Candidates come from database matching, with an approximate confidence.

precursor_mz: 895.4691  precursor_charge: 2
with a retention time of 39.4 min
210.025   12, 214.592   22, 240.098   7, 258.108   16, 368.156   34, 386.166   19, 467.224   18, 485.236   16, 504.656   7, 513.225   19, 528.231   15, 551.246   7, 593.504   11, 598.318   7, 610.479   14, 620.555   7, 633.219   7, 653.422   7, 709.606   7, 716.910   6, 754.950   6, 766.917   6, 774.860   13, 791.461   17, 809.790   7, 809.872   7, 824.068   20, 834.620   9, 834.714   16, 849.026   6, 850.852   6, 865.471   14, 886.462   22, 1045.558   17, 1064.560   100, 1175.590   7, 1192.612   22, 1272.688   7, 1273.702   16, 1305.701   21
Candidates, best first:
  EQQVLQPSHQIQAQR (probable, 90%)
Monoisotopic mass: 1788.9231 Da
Error: +0.3 ppm
Backbone bonds with an ion: 5 of 14
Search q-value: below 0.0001
Species: Mus musculus
Neutral mass: 1788.924 Da
Order not fixed by the main ion series: E1-Q2, P7-R15
Annotated peaks:
ion	m/z
y_9	1064.560
b_3-H2O	368.156
y_10	1192.612
precursor-H2O^2+	886.462
y_11	1305.701
b_3	386.166
b_4-H2O	467.224
b_4	485.236
b_2	258.108
b_5	598.318
b_2-H2O	240.098
y_13^2+	766.917

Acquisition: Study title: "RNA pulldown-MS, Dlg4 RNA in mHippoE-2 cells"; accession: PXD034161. The sample is from Mus musculus. The sample: strain: mHippoE-2; material: hippocampal cell line lysate; extract: RNA pulldown, streptavidin-agarose, biotin elution. enzyme=trypsin. Data acquired on Q Exactive HF.